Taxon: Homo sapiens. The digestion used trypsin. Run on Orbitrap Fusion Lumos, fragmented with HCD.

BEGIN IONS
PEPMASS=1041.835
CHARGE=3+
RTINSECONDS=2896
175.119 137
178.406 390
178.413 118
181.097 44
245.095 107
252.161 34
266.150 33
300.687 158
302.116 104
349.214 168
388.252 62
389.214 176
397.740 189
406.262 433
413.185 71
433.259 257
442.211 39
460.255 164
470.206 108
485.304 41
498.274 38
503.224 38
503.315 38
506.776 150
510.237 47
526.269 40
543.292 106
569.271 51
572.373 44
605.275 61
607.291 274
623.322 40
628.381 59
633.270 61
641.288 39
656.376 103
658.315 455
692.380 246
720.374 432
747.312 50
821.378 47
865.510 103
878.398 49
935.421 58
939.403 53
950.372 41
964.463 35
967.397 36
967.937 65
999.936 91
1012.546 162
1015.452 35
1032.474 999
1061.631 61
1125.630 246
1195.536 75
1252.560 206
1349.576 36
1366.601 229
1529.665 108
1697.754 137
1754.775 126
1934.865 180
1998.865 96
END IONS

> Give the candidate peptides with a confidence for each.
[TMTpro]-TPPPPAM[Oxidation]IPM[Oxidation]GPAYNGYPGGYPGDVDR - 99%

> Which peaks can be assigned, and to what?
1032.47 y10
658.32 y6
406.26 b1
607.29 PPPPAM[Oxidation] internal
1125.63 b8
1366.60 y13
1252.56 y12
1934.87 y19-CH4SO
389.21 y3
460.26 PPPPA internal
1012.55 b7
175.12 y1
1697.75 y16
1754.78 y17
470.21 PM[Oxidation]GPA internal
1529.67 y14
245.10 PM[Oxidation] internal
302.12 PM[Oxidation]G internal
865.51 b6
1998.87 y19
999.94 y19^2
1195.54 y11
413.19 PPAM[Oxidation] internal
967.94 y19-CH4SO^2
633.27 PM[Oxidation]GPAY internal
1061.63 b8-CH4SO
935.42 y9
878.40 y8
510.24 PPPAM[Oxidation] internal
821.38 y7
572.37 a3
485.30 b2-H2O
526.27 PPAM[Oxidation]I internal
623.32 PPPAM[Oxidation]I internal
641.29 y6-NH3
503.22 PAYNG internal
503.32 b2
1349.58 y13-NH3
1015.45 y10-NH3
266.15 PPA internal

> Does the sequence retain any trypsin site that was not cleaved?
No missed cleavages.

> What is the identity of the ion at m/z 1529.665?
The m/z 1529.665 peak is y14, meaning the last 14 residues (YNGYPGGYPGDVDR), charge 1+.

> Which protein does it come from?
Lipolysis-stimulated lipoprotein receptor (LSR, Q86X29), residues 336 to 362.